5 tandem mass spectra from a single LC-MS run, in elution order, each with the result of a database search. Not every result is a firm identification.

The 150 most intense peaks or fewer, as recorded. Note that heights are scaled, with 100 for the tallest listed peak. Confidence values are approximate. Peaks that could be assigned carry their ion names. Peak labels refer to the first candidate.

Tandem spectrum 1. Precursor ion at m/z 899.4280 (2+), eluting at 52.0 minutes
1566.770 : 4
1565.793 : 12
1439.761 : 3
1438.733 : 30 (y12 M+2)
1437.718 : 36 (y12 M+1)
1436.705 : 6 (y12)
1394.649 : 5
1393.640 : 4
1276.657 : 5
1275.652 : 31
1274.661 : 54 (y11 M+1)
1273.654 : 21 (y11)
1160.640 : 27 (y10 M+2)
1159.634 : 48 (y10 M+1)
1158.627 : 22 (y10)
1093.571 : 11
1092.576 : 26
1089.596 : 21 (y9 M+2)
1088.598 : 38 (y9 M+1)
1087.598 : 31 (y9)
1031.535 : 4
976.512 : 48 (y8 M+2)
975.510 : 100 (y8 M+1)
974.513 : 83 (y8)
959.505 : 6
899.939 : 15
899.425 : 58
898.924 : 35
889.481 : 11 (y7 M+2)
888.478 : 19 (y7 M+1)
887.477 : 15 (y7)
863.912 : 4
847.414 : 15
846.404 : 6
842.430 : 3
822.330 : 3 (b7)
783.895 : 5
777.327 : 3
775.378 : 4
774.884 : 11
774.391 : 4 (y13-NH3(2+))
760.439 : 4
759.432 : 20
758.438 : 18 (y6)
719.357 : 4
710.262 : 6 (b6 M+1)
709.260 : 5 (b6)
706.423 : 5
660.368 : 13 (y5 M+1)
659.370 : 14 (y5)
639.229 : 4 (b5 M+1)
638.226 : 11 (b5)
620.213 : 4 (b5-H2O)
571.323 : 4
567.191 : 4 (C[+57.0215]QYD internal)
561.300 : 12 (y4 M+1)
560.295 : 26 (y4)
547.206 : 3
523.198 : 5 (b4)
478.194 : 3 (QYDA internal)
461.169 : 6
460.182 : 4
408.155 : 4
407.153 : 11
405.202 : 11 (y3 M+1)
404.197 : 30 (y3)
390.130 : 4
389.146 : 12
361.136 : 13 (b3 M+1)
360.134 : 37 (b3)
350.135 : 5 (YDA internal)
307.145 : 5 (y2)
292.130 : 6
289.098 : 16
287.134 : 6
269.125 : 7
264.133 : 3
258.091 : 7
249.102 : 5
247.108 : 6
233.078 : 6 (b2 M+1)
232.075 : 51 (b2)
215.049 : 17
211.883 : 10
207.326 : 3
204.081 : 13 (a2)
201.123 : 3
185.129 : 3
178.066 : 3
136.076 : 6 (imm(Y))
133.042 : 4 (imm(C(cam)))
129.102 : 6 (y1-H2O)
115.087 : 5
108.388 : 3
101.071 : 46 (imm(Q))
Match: AC[+57.0215]QYDAISEVVRPC[+57.0215]K isolated at M+2, probability 99%

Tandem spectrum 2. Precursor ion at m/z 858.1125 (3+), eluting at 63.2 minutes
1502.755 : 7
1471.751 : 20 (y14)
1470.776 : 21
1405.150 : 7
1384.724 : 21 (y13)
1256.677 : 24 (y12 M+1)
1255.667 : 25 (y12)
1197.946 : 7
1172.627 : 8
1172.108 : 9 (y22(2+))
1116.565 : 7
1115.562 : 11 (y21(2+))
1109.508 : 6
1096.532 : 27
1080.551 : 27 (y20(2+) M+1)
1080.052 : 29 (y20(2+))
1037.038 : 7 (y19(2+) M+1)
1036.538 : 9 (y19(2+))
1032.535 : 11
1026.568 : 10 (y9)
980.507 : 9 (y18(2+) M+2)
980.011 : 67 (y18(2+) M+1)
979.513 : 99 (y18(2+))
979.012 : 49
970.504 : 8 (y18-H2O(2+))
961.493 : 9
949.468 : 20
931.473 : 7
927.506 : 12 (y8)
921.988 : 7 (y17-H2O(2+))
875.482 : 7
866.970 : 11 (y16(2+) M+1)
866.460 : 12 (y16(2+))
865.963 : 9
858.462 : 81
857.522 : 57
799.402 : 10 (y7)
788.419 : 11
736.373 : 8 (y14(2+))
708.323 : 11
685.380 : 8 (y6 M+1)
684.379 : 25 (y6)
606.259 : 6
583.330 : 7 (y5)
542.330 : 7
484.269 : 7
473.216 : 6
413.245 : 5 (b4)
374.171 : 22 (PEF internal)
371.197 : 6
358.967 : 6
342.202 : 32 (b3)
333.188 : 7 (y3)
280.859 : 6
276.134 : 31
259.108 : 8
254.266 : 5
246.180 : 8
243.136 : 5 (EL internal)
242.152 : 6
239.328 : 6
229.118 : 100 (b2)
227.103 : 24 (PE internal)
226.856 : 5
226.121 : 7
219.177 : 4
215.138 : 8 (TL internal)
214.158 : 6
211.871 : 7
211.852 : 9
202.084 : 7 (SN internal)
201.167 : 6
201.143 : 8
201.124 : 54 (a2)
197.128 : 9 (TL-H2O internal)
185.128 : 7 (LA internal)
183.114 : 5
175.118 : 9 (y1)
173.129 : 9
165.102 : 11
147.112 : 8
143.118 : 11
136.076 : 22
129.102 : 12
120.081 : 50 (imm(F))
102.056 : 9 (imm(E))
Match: VELASNPEFLSQ[+0.9840]GTAVKDTLHASR isolated at M+1, probability 70%; VELASN[+0.9840]PEFLSQGTAVKDTLHASR isolated at M+1, probability 20%

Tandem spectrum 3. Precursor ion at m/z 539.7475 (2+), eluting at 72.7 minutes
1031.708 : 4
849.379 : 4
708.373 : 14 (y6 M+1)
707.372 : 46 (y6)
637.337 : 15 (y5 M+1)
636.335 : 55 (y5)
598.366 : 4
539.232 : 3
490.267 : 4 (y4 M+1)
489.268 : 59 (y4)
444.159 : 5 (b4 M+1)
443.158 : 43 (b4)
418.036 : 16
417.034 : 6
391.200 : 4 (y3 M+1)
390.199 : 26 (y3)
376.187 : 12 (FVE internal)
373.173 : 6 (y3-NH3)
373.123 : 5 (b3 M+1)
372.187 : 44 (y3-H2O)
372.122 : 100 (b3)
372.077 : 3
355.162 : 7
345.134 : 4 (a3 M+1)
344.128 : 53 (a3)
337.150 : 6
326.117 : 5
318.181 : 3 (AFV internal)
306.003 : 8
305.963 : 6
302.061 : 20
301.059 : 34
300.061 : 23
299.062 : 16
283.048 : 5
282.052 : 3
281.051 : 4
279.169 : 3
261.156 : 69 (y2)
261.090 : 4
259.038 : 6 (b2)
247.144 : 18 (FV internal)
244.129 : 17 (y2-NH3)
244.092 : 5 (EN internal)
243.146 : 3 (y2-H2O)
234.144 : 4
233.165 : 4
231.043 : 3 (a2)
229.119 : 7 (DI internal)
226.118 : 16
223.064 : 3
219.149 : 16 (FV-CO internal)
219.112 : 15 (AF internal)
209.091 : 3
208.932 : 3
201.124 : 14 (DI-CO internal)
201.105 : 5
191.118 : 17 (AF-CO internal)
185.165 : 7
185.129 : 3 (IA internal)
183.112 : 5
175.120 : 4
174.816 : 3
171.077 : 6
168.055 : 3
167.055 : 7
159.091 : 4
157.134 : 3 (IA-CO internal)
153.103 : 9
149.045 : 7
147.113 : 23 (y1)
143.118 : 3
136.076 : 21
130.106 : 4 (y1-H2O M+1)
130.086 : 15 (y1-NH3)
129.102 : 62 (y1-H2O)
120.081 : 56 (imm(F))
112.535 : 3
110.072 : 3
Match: C[+39.9949]DIAFVENK, probability 75%

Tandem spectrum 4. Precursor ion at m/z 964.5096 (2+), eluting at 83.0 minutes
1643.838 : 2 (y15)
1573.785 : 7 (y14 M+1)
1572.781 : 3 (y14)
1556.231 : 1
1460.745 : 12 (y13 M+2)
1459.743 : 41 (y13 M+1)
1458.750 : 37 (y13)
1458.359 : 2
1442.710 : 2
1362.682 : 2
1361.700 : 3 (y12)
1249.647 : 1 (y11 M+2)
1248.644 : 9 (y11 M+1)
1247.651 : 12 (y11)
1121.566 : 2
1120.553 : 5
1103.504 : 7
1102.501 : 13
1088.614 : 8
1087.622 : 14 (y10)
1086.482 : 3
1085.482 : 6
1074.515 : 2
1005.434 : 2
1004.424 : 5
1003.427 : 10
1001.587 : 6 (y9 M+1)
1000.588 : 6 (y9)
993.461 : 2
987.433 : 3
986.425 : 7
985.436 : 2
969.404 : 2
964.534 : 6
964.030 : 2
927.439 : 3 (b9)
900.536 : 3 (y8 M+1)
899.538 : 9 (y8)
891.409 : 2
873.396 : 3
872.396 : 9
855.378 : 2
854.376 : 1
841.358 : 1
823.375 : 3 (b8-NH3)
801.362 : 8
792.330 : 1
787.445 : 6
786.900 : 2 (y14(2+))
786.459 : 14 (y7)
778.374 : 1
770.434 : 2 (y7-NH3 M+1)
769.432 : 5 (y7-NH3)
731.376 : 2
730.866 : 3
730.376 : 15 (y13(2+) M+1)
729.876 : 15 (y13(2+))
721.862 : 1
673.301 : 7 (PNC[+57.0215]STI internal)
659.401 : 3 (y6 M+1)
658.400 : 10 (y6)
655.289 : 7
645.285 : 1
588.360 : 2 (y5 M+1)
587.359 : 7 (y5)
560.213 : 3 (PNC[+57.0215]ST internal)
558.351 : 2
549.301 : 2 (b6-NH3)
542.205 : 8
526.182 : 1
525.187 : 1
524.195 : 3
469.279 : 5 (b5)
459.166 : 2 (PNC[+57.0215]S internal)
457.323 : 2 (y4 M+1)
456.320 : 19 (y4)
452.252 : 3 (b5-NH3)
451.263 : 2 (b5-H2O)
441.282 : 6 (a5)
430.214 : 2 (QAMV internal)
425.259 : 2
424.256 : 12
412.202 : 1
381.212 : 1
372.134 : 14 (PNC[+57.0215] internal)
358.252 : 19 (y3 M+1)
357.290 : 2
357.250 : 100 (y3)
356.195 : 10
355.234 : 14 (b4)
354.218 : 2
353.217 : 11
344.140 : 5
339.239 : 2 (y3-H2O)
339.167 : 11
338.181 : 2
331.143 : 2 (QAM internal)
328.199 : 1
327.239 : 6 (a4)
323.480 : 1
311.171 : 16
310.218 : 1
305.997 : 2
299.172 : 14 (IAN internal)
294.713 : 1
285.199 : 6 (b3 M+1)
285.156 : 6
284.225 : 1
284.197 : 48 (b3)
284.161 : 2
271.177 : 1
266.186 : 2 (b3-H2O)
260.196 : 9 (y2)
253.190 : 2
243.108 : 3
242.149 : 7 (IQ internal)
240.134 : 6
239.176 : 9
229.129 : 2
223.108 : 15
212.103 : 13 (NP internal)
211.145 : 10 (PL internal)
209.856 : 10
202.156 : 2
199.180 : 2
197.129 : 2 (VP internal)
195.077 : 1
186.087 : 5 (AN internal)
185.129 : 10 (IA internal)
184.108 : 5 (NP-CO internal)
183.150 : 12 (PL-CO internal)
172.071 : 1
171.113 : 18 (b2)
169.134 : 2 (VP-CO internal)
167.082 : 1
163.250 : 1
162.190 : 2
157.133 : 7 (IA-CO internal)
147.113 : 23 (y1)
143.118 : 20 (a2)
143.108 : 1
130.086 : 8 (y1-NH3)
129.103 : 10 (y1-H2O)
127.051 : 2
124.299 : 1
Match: GIIANPNC[+57.0215]STIQAMVPLK isolated at M+1, probability 99%

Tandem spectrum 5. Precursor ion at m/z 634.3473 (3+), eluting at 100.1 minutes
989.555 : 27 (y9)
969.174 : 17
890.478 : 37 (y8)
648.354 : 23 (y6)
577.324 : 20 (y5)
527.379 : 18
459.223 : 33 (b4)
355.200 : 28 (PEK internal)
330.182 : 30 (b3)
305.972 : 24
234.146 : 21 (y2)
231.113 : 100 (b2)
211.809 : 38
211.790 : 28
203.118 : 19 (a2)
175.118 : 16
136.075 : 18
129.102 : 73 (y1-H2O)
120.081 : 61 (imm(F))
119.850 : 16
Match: [+26.0157]-FGVEPEKVVELATEISK, probability 90%

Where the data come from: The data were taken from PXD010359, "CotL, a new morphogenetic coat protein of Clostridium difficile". The origin of the sample is Clostridioides difficile 630. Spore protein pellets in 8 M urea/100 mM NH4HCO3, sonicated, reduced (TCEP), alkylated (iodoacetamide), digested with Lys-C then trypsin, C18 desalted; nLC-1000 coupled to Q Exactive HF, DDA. Protein cleavage by trypsin. The mass spectrometer used was Q Exactive HF, with HCD as the fragmentation method.